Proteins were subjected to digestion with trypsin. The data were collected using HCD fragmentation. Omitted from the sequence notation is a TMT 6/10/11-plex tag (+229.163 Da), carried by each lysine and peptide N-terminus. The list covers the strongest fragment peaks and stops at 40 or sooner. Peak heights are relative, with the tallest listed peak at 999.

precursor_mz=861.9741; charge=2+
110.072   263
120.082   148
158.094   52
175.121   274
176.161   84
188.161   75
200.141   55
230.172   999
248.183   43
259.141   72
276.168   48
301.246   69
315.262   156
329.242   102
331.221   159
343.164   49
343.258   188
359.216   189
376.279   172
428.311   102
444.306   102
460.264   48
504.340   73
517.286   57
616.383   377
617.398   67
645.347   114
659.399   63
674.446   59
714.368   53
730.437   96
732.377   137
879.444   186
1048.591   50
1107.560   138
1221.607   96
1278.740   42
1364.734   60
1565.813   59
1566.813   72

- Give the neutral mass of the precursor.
  Applying (m/z − 1.00728) × 2 yields 1721.934 Da.

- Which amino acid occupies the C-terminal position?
  Arginine, i.e. R.

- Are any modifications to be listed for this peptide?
  No.

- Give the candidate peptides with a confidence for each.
  ETGQSFLDNILTR
Match confidence: 99%

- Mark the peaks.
  175.121 [y1], 276.168 [y2], 616.383 [y5], 1364.734 [y12], 359.216 [b1], 460.264 [b2], 517.286 [b3], 645.347 [b4], 732.377 [b5], 879.444 [b6], 1107.560 [b8], 1221.607 [b9], 158.094 [y1-NH3], 259.141 [y2-NH3], 714.368 [b5-H2O], 331.221 [a1], 343.164 [internal LDN], 120.082 [imm F], 230.172 [cleaved tag]

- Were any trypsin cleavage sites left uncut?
  No, none.

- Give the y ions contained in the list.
  y1, y2, y5 and y12.